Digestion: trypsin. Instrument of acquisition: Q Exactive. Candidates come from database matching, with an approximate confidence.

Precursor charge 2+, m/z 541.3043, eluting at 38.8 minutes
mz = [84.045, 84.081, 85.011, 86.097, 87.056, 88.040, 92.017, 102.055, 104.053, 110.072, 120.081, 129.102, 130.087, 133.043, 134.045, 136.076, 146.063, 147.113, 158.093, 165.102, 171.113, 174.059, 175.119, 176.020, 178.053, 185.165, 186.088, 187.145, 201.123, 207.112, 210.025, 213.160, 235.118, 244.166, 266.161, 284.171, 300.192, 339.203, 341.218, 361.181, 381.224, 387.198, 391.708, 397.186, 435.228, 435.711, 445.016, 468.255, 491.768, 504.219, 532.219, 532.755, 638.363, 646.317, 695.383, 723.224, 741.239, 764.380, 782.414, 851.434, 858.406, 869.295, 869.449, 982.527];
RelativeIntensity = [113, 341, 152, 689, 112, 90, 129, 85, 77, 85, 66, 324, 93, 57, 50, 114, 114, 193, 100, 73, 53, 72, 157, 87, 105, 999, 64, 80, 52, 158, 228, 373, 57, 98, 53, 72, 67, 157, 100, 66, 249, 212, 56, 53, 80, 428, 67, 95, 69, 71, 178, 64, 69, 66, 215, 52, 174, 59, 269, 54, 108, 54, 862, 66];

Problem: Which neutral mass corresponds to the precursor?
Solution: 1080.594 Da, which is the difference m/z − 1.00728 multiplied by 2.

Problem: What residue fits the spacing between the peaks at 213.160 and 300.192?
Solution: Gap 87.032: serine (S), residue mass 87.032.

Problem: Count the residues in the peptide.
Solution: 11 residues.

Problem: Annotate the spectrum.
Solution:
m/z 147.11: y1 +K
m/z 284.17: y2 +H
m/z 381.22: y3 +P
m/z 468.26: y4 +S
m/z 638.36: y6 +GL
m/z 695.38: y7 +G
m/z 782.41: y8 +S
m/z 391.71: y8++
m/z 869.45: y9 +S
m/z 435.23: y9++
m/z 982.53: y10 +L
m/z 491.77: y10++
m/z 213.16: b2 +VL
m/z 300.19: b3 +S
m/z 129.10: y1-H2O
m/z 130.09: y1-NH3
m/z 266.16: y2-H2O
m/z 851.43: y9-H2O
m/z 185.17: a2
m/z 171.11: internal GL
m/z 201.12: internal LS
m/z 235.12: internal PH
m/z 84.08: immonium K-NH3
m/z 86.10: immonium L/I
m/z 110.07: immonium H

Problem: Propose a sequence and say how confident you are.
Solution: VLSSGGLSPHK (0.99)

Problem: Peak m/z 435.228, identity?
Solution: m/z 435.228 corresponds to y9++, i.e. the last 9 residues (SSGGLSPHK), charge 2+.